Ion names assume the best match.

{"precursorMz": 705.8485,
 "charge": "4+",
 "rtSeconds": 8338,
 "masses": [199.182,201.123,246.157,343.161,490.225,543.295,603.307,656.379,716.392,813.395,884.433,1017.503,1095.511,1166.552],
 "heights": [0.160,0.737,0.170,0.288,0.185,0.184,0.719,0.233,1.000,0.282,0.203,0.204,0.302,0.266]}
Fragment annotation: a2 at 201.123, y11 at 1095.511, b3 at 343.161, y7 at 813.395, y12 at 1166.552, y8 at 884.433
ID: DINLSDYFFQNAIIAGGPASVTTYDK
Match confidence: 60%
Precursor neutral mass: 2819.365 Da

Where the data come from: Species: Streptococcus mutans serotype C. Conditions of this sample: material: cytoplasmic membrane; medium: Terleckyj defined medium; genotype: srtA deletion. For digestion, trypsin was used. Measurements were performed with Q Exactive HF as the instrument.